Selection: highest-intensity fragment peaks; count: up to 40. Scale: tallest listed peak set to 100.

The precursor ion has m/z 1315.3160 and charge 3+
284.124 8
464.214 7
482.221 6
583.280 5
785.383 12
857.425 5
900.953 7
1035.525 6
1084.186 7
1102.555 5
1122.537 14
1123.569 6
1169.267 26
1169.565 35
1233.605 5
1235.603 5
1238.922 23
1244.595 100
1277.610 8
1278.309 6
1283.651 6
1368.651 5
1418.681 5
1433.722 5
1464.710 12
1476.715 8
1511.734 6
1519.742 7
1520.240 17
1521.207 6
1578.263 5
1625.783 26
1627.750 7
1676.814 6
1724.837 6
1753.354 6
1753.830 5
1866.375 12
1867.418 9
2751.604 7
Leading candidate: LVPEGPTPDSSEGNLSYLSSLSHLNNLSHLTTSSSFR
Estimated probability: 0.90
PTMs: none
Calculated monoisotopic mass: 3942.9236 Da
Taxon: Homo sapiens
Residues whose order the peaks leave open: P3-E4, G5-T7, P8-D9, S10-L21, H23-L27, H29-L30, S34-R37
Peaks accounted for:
y35^3+ 1244.595
y30^2+ 1625.783
y28^2+ M+1 1520.240
y10 1122.537
y35^2+ 1866.375
y7 785.383
internal-PEG 284.124
y36^3+ 1277.610
y28^2+ 1519.742
y16^2+ 900.953
y9 1035.525
b33^2+ 1724.837
internal-PEGPT 482.221
y33^2+ 1753.354
y5 583.280
y15^2+ 857.425

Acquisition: Sample: Homo sapiens. The sample: strain: LoVo. Peptides were generated by digestion with trypsin. Fragmentation: HCD.